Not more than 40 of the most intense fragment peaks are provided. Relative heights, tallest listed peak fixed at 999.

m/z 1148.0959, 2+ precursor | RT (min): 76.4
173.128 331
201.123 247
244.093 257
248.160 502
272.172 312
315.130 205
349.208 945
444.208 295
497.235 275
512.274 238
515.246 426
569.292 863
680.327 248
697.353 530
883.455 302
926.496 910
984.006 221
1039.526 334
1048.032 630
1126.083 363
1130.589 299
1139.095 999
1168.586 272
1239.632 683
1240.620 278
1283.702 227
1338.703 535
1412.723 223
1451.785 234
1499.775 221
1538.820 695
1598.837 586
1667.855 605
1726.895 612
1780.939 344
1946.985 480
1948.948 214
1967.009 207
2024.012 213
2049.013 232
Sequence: TVQDALESLVARESVQGYTTK
Estimated confidence: 0.99
PTMs: none
Monoisotopic mass: 2294.1754 Da
Mass error: +0.8 ppm
Share of listed intensity explained: 88%
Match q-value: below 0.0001
Precursor neutral mass: 2294.177 Da
Residues the ladder does not order: T1-V2, T20-K21
Fragment annotation: 248.160 = y2; 349.208 = y3; 512.274 = y4; 569.292 = y5; 697.353 = y6; 883.455 = y8; 1168.586 = y10; 1239.632 = y11; 1338.703 = y12; 1451.785 = y13; 1538.820 = y14; 1667.855 = y15; 1780.939 = y16; 926.496 = y17²⁺; 1967.009 = y18; 984.006 = y18²⁺; 1048.032 = y19²⁺; 201.123 = b2; 444.208 = b4; 515.246 = b5; 1283.702 = b12; 1412.723 = b13; 1499.775 = b14; 1598.837 = b15; 1726.895 = b16; 1946.985 = b18; 680.327 = y6-NH3; 497.235 = b5-H2O; 1039.526 = b10-NH3; 173.128 = a2; 1139.095 = precursor-H2O²⁺; 244.093 = int(QD); 315.130 = int(QDA)

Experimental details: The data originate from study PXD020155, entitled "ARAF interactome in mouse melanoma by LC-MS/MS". The sample comes from Mus musculus. Recorded for this sample: strain: NRAS-mutated mouse melanoma cells; material: cultured melanoma cells; medium: HAM F-12 with 10% fetal bovine serum; extract: anti-ARAF immunoprecipitation, on-bead tryptic digest. The proteins had been digested by trypsin. Precursors were fragmented using HCD; instrument: Q Exactive HF-X.